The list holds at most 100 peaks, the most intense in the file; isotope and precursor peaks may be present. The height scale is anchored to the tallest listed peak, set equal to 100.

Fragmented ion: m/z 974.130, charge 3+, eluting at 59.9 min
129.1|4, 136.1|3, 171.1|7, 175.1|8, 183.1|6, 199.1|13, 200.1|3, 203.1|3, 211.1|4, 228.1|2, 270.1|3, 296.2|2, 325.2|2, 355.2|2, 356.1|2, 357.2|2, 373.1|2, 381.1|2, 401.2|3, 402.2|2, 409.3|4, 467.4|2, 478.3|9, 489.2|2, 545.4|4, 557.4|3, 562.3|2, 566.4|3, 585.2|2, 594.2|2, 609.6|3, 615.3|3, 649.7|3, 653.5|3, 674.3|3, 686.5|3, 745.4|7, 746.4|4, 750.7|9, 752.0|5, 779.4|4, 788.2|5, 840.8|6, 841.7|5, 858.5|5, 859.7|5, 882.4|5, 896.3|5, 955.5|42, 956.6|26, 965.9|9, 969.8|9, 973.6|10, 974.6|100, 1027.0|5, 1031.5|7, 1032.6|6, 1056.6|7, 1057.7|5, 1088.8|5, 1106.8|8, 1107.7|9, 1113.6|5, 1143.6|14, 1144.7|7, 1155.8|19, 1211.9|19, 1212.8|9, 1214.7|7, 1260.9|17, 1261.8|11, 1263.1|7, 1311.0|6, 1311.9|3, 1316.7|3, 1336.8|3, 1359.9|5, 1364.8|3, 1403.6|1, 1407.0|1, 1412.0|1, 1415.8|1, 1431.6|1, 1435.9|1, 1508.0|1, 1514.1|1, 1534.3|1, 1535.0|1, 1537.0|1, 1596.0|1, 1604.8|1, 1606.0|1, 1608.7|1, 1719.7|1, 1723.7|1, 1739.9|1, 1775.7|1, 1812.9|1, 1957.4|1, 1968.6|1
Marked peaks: 545.4 y(4); 674.3 y(5) +E; 745.4 y(6) +A; 858.5 y(7) +I; 955.5 y(8) +P; 478.3 y(8) 2+; 1056.6 y(9) +T; 1143.6 y(10) +S; 1214.7 y(11) +A; 1604.8 y(15); 1155.8 y(21) 2+; 1260.9 y(23) 2+ +PI; 1359.9 y(25) 2+ +PT; 203.1 b(2) +MA; 401.2 b(4) +PT; 615.3 b(11) 2+; 1316.7 b(12) +S; 1431.6 b(13) +D; 1088.8 b(21) 2+; 566.4 b(11)-H3PO4 2+; 1608.7 b(16)-H3PO4; 1364.8 b(26)-H2O 2+; 969.8 y(18)-H2O 2+ or y(18)-NH3 2+; 1106.8 y(21)-H3PO4 2+ or y(20) 2+; 1211.9 y(23)-H3PO4 2+ or y(22) 2+; 746.4 y(6) isotope; 956.6 y(8) isotope; 1057.7 y(9) isotope; 1144.7 y(10) isotope; 1606.0 y(15) isotope
Peptide matches:
1) MAPTPIPTRS(+79.97)PSDSSTASTPIAEQIER (fair, 80%)
2) something unlisted (speculative, 20%)

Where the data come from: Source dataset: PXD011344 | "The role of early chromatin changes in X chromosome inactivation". Sample species: Mus musculus. Conditions of this sample: strain: TX1072 female embryonic stem cell line or derived clone; material: embryonic stem cell nuclear extract; extract: anti-FLAG immunoprecipitation, on-bead digest. Proteins were digested with trypsin. These are HCD spectra acquired on Orbitrap Fusion. The fragment scans are low resolution (about ±0.5 m/z).